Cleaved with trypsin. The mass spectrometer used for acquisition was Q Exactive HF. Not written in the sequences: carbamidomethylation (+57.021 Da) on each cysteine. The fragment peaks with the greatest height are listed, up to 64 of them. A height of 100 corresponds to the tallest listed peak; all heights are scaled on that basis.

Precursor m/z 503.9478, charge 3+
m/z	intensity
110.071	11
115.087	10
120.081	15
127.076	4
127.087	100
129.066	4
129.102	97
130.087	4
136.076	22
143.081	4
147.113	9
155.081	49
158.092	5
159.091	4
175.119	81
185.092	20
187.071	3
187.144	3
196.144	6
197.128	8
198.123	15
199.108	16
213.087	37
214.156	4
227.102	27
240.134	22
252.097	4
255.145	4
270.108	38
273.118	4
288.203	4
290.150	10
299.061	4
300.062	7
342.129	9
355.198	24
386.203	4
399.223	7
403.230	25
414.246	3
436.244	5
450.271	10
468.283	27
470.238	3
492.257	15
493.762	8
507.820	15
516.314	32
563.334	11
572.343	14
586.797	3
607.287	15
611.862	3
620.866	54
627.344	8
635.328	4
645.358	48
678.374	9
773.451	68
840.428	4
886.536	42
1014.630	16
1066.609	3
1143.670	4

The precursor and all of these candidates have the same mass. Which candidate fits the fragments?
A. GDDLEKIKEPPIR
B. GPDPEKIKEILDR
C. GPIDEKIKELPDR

B, sequence GPDPEKIKEILDR. Counting the matched b and y ions gives 3 for A, 14 for B and 4 for C.

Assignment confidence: confident, 99%
Peak identities:
mz,ion
127.087,a2+
155.081,b2+
158.092,y1-NH3+
175.119,y1+
185.092,internal PD-CO
199.108,internal PE-CO
213.087,internal PD
227.102,internal PE
252.097,b3-H2O+
270.108,b3+
273.118,y2-NH3+
342.129,internal DPE
355.198,internal PEK
386.203,y3-NH3+
403.230,y3+
414.246,y10+++
468.283,internal PEKI
507.820,y8++
516.314,y4+
563.334,y9-H2O++
572.343,y9++
611.862,y10-H2O++
620.866,y10++
627.344,y5-H2O+
645.358,y5+
678.374,y11++
773.451,y6+
886.536,y7+
1014.630,y8+
1143.670,y9+